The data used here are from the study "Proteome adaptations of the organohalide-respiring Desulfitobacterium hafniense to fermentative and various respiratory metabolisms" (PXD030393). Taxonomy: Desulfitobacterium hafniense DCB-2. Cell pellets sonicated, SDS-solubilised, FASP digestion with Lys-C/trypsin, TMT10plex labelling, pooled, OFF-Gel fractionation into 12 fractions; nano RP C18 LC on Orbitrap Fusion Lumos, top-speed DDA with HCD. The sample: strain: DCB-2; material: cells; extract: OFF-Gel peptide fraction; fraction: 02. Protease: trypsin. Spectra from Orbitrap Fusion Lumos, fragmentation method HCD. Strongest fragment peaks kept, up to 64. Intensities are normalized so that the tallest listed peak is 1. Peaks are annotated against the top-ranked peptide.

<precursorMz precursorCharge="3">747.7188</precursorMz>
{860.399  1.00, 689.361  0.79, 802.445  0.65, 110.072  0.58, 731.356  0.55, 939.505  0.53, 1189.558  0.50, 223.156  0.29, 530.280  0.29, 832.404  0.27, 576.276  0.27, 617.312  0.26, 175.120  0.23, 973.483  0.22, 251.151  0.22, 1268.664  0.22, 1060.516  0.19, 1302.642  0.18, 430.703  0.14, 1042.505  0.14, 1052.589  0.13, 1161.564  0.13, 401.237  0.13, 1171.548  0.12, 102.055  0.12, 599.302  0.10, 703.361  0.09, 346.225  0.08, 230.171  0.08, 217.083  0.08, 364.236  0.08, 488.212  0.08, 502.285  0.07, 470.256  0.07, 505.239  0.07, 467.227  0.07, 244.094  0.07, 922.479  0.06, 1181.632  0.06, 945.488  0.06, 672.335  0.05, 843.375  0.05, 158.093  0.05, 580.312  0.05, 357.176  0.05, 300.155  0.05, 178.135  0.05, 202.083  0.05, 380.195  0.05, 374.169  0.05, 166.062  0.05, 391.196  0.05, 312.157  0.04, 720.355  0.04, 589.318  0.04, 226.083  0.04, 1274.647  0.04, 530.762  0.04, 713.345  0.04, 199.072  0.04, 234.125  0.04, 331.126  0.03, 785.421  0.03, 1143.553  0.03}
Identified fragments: imm E = 102.055; imm H = 110.072; y1-NH3 = 158.093; y1 = 175.120; internal ES-H2O = 199.072; internal SN = 202.083; internal ES = 217.083; internal IH-CO = 223.156; internal NE-H2O = 226.083; cleaved tag = 230.171; internal NE = 244.094; internal IH = 251.151; internal NES = 331.126; internal NEI = 357.176; internal IHI = 364.236; y3-NH3 = 374.169; internal EIH = 380.195; y3 = 391.196; b2 = 401.237; internal SEIH = 467.227; y8++ = 470.256; y4-NH3 = 488.212; a3 = 502.285; y4 = 505.239; b3 = 530.280; y5 = 576.276; a4 = 589.318; b4-H2O = 599.302; b4 = 617.312; y6-NH3 = 672.335; y6 = 689.361; a5 = 703.361; b5-H2O = 713.345; b11++ = 720.355; b5 = 731.356; y7-NH3 = 785.421; y7 = 802.445; a6 = 832.404; b6-NH3 = 843.375; b6 = 860.399; y8-NH3 = 922.479; y8 = 939.505; a7 = 945.488; b7 = 973.483; b8-H2O = 1042.505; y9 = 1052.589; b8 = 1060.516; a9 = 1161.564; b9-H2O = 1171.548; y10 = 1181.632; b9 = 1189.558; y11 = 1268.664; a10 = 1274.647; b10 = 1302.642
Peptide: (tmt)-GNESNEISEIHILANSER (confident)
Calculated mass: 2240.1236 Da
Precursor mass error: +4.9 ppm
Cleavages seen: 15 of 17
Protein: Uncharacterized protein (Dhaf_0460, B8G204)
Protein positions: 27-44
Order not shown by the fragments: G1-N2, S16-E17